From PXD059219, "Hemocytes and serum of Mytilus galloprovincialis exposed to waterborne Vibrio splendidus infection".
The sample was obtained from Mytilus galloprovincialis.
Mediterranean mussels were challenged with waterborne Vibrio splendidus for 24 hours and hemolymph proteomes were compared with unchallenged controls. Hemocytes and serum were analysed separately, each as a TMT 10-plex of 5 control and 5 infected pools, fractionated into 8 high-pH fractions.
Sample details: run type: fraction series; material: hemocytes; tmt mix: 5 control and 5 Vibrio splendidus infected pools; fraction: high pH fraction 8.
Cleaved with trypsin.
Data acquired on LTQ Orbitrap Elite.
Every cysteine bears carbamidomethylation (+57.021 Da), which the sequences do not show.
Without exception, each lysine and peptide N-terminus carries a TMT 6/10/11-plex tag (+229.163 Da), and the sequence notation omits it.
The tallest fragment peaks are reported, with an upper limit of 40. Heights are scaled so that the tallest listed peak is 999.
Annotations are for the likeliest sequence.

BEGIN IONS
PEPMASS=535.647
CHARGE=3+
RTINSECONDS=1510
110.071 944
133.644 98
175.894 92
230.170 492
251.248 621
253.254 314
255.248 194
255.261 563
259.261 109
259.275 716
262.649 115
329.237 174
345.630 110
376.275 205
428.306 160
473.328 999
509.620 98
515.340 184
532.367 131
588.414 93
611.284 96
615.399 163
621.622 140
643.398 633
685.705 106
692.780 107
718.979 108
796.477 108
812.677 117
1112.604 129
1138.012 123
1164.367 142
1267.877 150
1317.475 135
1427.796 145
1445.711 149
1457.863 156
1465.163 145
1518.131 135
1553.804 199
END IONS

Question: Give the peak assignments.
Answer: {"376.275": "y1", "473.328": "y2", "329.237": "b1", "428.306": "b2", "515.340": "b3", "643.398": "b4", "615.399": "a4", "110.071": "H immonium", "230.170": "whole tag"}

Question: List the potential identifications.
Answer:
- VVSQHSQHPK 0.98